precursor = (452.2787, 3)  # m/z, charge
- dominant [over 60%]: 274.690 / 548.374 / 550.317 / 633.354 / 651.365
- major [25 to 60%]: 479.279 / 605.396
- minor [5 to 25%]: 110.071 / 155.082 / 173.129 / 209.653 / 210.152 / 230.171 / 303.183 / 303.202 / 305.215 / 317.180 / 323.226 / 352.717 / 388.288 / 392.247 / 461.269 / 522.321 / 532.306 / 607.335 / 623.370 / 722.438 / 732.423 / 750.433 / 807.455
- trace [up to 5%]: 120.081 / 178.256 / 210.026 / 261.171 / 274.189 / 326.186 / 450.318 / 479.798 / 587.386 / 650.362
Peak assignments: 548.374 y2, 274.690 y2++, 605.396 y3, 303.202 y3++, 392.247 b1, 479.279 b2, 550.317 b3, 651.365 b4, 750.433 b5, 807.455 b6, 587.386 y3-H2O, 461.269 b2-H2O, 532.306 b3-H2O, 633.354 b4-H2O, 732.423 b5-H2O, 522.321 a3, 623.370 a4, 722.438 a5, 155.082 int(GP), 305.215 cleaved tag
Rank 1: (+304.21)-SSATVGPK(+304.21) (0.99)
Calculated monoisotopic mass: 1353.8113 Da
Backbone bonds with an ion: 6 of 7
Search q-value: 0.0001
Protein's organism: Mus musculus
Neutral mass: 1353.814 Da
Order not shown by the fragments: P7-K8

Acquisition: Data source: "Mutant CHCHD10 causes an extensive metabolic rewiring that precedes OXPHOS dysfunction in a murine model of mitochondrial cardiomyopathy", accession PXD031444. This one is from Mus musculus. The proteins had been digested by trypsin. For these measurements the instrument was Orbitrap Fusion Lumos and fragmentation was done by HCD.